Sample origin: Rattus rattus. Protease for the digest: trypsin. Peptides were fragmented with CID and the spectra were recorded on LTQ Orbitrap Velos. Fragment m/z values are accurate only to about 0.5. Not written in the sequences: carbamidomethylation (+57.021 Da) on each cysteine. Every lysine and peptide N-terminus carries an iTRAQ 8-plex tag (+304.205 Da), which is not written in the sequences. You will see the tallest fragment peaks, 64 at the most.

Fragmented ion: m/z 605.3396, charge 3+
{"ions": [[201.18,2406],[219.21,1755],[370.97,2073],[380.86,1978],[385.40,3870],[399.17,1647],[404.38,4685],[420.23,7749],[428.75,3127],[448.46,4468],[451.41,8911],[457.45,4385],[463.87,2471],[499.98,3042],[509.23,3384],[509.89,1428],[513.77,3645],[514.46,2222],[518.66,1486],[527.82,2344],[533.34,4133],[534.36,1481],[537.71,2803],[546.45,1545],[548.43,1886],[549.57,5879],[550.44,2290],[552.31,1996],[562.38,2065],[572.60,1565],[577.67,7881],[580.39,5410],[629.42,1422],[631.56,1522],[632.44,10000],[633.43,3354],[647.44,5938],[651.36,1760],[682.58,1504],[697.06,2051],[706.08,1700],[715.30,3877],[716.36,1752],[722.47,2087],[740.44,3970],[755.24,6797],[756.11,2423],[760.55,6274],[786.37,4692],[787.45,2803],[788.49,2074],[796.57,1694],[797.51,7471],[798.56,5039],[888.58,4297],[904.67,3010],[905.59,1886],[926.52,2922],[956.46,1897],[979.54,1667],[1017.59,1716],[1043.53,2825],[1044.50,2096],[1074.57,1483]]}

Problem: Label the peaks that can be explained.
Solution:
m/z 370.97: y3^2
m/z 380.86: b5^2
m/z 404.38: b1
m/z 451.41: y1
m/z 463.87: y5^2
m/z 509.23: b7^2
m/z 527.82: y6^2
m/z 537.71: b8^2
m/z 548.43: b3
m/z 562.38: y2-H2O
m/z 580.39: y2
m/z 629.42: b4-H2O
m/z 647.44: b4
m/z 682.58: b10^2
m/z 697.06: y10-H2O^2
m/z 706.08: y10^2
m/z 722.47: y3-H2O
m/z 740.44: y3
m/z 760.55: b5
m/z 797.51: y4
m/z 888.58: b6
m/z 926.52: y5
m/z 1017.59: b7
m/z 1074.57: b8

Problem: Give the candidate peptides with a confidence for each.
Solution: VGSVLQEGCEK
Match confidence: very likely
Other candidates: n/a

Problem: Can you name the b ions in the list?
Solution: b1, b3, b4, b5, b6, b7, b8 and b10.